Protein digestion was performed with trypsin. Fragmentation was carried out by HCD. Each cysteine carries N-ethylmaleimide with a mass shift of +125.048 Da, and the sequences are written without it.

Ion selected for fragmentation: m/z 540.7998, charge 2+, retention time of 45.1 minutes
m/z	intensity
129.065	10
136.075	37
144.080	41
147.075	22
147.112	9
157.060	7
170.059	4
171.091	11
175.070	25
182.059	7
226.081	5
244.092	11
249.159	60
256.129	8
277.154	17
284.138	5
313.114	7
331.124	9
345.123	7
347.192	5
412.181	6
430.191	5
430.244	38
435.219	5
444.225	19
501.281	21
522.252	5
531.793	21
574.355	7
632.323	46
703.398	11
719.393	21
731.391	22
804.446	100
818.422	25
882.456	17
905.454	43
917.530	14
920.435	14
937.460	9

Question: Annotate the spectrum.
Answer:
147.112 → y1 +K
574.355 → y5
703.398 → y6 +E
804.446 → y7 +T
917.530 → y8 +L
277.154 → b2 +YL
249.159 → a2
531.793 → prec-H2O(2+)
136.075 → immonium Y

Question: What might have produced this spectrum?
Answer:
1. YLTEQLSVK (prob. 0.99)
Apparently also in the isolation window: SSSSVMAPWK (2+, m/z 540.26): b2 175.070, y3 430.244, y4 501.281, y5 632.323, y6 731.391, y7 818.422, y8 905.454